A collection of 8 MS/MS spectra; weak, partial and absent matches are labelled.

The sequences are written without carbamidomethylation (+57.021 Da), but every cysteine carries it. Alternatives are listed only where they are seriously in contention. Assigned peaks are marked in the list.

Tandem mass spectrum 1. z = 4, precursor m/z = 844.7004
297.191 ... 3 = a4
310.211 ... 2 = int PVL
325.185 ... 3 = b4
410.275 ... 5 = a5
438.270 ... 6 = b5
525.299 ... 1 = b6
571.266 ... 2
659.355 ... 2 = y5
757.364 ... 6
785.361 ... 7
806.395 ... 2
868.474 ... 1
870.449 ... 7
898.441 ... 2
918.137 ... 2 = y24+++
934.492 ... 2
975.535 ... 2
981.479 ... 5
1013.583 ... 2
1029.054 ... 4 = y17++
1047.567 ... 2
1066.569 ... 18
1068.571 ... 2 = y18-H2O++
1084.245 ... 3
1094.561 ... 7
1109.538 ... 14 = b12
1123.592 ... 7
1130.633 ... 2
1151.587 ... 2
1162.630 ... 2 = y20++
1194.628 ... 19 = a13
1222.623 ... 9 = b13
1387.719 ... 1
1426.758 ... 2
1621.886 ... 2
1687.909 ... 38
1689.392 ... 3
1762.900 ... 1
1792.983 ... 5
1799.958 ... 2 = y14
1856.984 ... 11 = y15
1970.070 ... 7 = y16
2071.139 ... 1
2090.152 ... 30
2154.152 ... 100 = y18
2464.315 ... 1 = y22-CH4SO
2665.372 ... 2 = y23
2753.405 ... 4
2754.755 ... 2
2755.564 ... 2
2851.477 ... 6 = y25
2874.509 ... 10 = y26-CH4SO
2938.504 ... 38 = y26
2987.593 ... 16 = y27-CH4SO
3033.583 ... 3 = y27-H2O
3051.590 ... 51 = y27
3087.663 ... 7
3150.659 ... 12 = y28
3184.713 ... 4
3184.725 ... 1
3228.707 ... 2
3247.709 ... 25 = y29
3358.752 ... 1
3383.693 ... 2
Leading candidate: AGPVLSVSHGM[Oxidation]GIPSIGIM[Dioxidation]LHELIKMLYHAR (45%) or AGPVLSVSHGM[Oxidation]GIPSIGIMLHELIKM[Dioxidation]LYHAR (45%)
These differ only in where the modification sits.
Protein match: Uridine phosphorylase 1 (Upp1, P52624)
Observed mass: 3374.772 Da

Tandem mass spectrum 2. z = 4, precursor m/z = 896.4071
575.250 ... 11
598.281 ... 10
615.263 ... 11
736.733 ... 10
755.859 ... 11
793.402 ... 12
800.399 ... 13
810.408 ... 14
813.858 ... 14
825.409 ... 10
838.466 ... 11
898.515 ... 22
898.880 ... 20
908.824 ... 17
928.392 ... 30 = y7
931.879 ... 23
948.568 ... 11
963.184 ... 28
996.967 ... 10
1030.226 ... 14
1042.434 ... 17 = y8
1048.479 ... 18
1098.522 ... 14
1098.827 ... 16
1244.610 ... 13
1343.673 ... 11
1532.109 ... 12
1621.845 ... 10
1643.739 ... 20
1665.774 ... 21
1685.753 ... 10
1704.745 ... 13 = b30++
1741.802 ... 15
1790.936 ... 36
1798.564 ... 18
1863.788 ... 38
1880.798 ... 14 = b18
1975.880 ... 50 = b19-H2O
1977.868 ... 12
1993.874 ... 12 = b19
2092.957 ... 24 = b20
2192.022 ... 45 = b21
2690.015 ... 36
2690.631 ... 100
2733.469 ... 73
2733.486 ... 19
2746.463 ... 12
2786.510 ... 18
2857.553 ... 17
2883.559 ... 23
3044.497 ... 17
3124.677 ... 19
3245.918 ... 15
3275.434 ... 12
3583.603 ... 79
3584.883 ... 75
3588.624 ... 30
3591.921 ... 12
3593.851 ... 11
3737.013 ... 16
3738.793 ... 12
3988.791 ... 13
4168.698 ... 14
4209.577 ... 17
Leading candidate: YFLTAHHCGM[Oxidation]GTASTAASIVVYWNYQNSTCR (60%)
Observed mass: 3581.599 Da

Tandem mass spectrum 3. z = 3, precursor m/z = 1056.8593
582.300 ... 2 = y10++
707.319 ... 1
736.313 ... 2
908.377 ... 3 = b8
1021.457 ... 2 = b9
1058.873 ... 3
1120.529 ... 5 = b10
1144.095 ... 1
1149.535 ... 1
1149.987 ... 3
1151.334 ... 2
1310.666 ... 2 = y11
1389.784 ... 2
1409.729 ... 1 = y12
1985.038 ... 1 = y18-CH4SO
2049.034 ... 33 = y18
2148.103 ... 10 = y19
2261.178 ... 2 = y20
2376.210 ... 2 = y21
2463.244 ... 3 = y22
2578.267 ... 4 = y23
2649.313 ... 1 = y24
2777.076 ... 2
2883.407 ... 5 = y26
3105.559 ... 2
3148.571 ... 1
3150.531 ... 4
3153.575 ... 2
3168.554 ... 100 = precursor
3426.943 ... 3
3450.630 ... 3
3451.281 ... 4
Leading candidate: WVSFADSDIVPPASTWVFPTLGIM[Oxidation]HHNK (85%)
Modified residues: oxidation on M24
Precursor mass error: +0.7 ppm
Explained intensity: 83%
Backbone bonds with an ion: 11 of 27
Protein match: Elongation factor 1-gamma (Eef1g, Q9D8N0)
Observed mass: 3167.556 Da

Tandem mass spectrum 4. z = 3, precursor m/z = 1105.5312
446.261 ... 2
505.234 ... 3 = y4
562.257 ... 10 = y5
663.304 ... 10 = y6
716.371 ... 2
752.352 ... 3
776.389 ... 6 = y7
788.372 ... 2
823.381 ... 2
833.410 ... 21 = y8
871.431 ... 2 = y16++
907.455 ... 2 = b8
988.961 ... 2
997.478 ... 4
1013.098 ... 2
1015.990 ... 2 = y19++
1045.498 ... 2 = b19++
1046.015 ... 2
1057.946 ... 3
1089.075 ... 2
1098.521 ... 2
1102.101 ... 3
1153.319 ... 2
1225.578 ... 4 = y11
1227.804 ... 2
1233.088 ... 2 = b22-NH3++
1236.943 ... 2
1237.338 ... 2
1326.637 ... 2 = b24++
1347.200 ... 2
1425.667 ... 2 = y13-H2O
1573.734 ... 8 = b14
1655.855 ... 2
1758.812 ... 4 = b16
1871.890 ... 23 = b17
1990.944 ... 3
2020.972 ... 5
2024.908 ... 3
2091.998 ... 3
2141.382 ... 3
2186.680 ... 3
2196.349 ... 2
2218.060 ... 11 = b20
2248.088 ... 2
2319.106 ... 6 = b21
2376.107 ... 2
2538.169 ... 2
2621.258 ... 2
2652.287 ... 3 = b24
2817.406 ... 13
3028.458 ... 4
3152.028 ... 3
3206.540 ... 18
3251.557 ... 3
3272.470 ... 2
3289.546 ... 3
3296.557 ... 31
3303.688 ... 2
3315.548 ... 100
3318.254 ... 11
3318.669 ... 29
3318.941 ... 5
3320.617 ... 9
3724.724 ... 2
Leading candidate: DVNNTLHLDYVM[Oxidation]AAANLFAQTYGLTGSQDR (90%)
Modified residues: oxidation on M12
Precursor mass error: +1.3 ppm
Explained intensity: 28%
Backbone bonds with an ion: 13 of 29
Protein match: Ubiquitin-like modifier-activating enzyme 1 (Uba1, Q02053)
Observed mass: 3313.572 Da

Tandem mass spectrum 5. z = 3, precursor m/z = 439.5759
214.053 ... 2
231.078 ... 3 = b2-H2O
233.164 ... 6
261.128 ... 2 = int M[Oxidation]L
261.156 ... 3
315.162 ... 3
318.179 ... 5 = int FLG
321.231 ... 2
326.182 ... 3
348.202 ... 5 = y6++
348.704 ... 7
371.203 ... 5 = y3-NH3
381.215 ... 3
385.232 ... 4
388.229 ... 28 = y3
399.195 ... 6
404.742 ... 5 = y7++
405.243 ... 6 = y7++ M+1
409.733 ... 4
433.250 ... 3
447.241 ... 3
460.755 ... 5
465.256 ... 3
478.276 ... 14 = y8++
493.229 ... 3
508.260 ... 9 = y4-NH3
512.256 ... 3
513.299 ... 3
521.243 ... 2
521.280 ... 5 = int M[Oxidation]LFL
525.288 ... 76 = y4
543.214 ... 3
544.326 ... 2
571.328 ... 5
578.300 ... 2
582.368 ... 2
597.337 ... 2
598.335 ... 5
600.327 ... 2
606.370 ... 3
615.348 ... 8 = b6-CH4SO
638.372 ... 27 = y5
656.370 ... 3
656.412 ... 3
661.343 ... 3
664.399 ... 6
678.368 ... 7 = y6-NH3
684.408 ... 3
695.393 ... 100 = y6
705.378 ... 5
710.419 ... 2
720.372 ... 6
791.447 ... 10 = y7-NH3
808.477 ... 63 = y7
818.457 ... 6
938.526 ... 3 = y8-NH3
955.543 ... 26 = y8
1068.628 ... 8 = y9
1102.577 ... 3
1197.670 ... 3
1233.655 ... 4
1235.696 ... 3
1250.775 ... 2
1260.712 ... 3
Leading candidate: TM[Oxidation]LFLGLHNVR (99%)
Modified residues: oxidation on M2
Precursor mass error: -0.9 ppm
Explained intensity: 74%
Backbone bonds with an ion: 7 of 10
Protein match: Aspartate--tRNA ligase, cytoplasmic (Dars1, Q922B2)
Observed mass: 1315.706 Da

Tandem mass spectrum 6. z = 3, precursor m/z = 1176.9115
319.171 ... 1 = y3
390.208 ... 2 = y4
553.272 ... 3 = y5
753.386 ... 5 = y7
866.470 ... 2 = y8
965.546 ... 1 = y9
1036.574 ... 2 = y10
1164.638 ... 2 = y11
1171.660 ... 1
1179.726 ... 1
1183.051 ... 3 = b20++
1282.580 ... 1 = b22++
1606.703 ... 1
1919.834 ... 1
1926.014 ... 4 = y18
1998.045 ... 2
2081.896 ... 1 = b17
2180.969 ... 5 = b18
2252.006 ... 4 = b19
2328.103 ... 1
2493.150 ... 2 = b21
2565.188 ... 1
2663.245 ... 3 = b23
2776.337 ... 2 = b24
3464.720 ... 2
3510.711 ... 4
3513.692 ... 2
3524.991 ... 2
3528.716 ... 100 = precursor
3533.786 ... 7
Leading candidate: EKMTQIM[Dioxidation]FEAFNTPAM[Oxidation]YVAIQAVLSLYASGR (20%) or EKM[Dioxidation]TQIMFEAFNTPAM[Oxidation]YVAIQAVLSLYASGR (15%)
These differ only in where the modification sits.
Observed mass: 3527.713 Da

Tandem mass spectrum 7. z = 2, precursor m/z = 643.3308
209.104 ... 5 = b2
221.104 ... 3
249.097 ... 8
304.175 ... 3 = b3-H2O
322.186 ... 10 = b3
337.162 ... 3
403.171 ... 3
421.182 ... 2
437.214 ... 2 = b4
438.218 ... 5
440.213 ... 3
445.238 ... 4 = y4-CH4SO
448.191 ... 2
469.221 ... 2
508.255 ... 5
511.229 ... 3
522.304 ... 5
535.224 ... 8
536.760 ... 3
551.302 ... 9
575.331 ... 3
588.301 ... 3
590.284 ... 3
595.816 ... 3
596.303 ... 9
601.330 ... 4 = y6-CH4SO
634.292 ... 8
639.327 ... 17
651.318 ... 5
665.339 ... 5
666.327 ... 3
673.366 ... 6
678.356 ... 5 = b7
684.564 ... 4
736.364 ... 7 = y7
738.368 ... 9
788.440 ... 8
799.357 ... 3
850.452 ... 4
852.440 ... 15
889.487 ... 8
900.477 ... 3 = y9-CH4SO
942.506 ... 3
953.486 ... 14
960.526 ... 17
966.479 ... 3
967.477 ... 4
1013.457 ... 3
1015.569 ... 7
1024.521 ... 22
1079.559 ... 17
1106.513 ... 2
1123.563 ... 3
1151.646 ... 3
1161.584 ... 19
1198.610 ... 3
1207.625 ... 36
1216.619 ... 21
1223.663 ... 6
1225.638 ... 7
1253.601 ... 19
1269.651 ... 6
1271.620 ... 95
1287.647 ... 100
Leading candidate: AHLDIAGVM[Oxidation]TNK (75%)
Observed mass: 1284.647 Da

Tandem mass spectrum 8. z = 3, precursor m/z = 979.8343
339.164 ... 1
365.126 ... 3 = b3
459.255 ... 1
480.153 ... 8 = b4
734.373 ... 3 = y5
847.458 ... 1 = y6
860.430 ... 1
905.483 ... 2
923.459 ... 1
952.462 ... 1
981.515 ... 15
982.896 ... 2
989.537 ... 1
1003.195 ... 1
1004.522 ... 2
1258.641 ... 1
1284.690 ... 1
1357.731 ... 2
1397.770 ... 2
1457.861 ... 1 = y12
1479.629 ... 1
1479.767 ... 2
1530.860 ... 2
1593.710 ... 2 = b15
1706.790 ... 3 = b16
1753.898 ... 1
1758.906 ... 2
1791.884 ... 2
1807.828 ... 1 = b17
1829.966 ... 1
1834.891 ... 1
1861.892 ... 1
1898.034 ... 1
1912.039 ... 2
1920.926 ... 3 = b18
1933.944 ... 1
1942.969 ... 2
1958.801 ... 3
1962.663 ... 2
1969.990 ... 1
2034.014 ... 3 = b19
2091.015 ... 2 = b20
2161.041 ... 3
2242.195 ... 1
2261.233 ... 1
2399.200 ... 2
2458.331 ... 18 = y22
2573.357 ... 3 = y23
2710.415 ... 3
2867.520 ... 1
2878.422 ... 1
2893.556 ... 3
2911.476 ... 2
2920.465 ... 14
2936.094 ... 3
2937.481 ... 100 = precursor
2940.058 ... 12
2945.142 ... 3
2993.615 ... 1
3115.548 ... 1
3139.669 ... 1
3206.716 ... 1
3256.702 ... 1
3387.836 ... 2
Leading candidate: CGFDPTGDSLHVGHLLTLLGLFHFQR (90%)
Modified residues: only the fixed ones
Precursor mass error: +1.9 ppm
Explained intensity: 56%
Backbone bonds with an ion: 10 of 25
Protein match: Tyrosine--tRNA ligase, mitochondrial (Yars2, Q8BYL4)
Observed mass: 2936.481 Da

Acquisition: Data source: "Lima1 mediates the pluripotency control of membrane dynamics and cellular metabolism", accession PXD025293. In terms of species, the sample is from Mus musculus. Enzymatic digestion was performed using trypsin. The mass spectrometer used for acquisition was timsTOF Pro. Fragments with a clear isotope pattern were recalculated as singly charged ions.